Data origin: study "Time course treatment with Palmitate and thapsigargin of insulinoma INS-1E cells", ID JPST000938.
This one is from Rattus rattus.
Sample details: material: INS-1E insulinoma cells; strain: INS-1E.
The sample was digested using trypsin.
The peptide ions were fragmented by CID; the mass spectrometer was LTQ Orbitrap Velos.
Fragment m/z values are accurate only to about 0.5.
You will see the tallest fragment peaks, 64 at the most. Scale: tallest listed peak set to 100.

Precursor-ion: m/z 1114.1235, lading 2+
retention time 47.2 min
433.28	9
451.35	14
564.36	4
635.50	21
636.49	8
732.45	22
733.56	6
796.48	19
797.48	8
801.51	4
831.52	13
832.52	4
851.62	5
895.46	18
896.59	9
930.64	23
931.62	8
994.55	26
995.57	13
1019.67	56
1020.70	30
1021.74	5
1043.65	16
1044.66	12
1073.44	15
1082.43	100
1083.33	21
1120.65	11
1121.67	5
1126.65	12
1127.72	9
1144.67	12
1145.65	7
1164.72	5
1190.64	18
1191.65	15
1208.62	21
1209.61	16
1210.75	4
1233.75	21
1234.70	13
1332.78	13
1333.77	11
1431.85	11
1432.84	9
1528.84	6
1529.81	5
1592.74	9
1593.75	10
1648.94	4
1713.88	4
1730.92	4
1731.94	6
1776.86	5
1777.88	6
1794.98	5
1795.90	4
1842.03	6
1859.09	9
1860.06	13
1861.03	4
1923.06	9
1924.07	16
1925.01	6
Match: (+304.21)-QM(+15.99)TDVVLTPATDALK(+304.21) - 99%
Chemical formula: C83[13C]14H167N23[15N]2O31S
Calculated monoisotopic mass: 2226.2391 Da
Precursor mass error: -3.0 ppm
Matched intensity: 53%
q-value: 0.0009
Order taken from the database: M2-D4, P9-A10, T11-D12
Identified fragments:
433.28	9 (b1)
451.35	14 (y1)
564.36	4 (y2)
635.50	21 (y3)
636.49	8 (y3 iso1)
732.45	22 (y4-H2O)
733.56	6 (none)
796.48	19 (b4)
797.48	8 (b4 iso1)
801.51	4 (none)
831.52	13 (none)
832.52	4 (none)
851.62	5 (y5)
895.46	18 (b5)
896.59	9 (b5 iso1)
930.64	23 (none)
931.62	8 (none)
994.55	26 (b6)
995.57	13 (b6 iso1)
1019.67	56 (y7)
1020.70	30 (y7 iso1)
1021.74	5 (none)
1043.65	16 (none)
1044.66	12 (none)
1073.44	15 (none)
1082.43	100 (none)
1083.33	21 (none)
1120.65	11 (y8)
1121.67	5 (y8 iso1)
1126.65	12 (none)
1127.72	9 (none)
1144.67	12 (none)
1145.65	7 (none)
1164.72	5 (none)
1190.64	18 (b8-H2O)
1191.65	15 (none)
1208.62	21 (b8)
1209.61	16 (b8 iso1)
1210.75	4 (none)
1233.75	21 (y9)
1234.70	13 (y9 iso1)
1332.78	13 (y10)
1333.77	11 (y10 iso1)
1431.85	11 (y11)
1432.84	9 (y11 iso1)
1528.84	6 (y12-H2O)
1529.81	5 (none)
1592.74	9 (b12)
1593.75	10 (b12 iso1)
1648.94	4 (none)
1713.88	4 (none)
1730.92	4 (none)
1731.94	6 (none)
1776.86	5 (none)
1777.88	6 (none)
1794.98	5 (y14)
1795.90	4 (y14 iso1)
1842.03	6 (none)
1859.09	9 (none)
1860.06	13 (none)
1861.03	4 (none)
1923.06	9 (none)
1924.07	16 (none)
1925.01	6 (none)